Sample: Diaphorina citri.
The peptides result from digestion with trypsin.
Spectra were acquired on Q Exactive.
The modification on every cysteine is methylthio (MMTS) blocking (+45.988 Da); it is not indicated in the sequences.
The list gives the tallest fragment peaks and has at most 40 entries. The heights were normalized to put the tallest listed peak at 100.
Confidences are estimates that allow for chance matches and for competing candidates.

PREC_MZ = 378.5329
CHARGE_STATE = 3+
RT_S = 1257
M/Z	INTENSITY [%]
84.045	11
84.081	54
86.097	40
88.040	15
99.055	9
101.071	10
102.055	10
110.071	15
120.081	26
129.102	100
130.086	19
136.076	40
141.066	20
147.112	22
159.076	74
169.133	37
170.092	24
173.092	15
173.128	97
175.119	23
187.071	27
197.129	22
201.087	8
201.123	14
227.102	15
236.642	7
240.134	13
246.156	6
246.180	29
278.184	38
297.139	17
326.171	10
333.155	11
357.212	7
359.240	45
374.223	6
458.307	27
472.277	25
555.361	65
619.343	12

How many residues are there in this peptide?
It contains 10 residues.

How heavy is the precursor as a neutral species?
1132.577 Da = 3 × (m/z − 1.00728).

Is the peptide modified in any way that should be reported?
The answer is no.

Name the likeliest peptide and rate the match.
DAAEKFPEVK, probability 99%

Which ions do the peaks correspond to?
  129.10 y1-H2O
  159.08 a2
  84.08 imm K-NH3
  246.18 y2
  187.07 b2
  120.08 imm F
  472.28 y4
  147.11 y1
  130.09 y1-NH3
  88.04 a1
  619.34 y5
  84.05 imm E-H2O
  326.17 int. PEV
  102.06 imm E
  357.21 y3-H2O
  236.64 y4++
  374.22 y6++

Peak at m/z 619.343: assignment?
m/z 619.343 represents y5, namely the last 5 residues (FPEVK), charge 1+.

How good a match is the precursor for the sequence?
We calculate m/z 378.5328, so the error is +0.4 ppm.

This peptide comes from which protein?
Isocitrate dehydrogenase [NAD] subunit, mitochondrial (LOC103515694, A0A1S3DCF1), residues 165 to 174.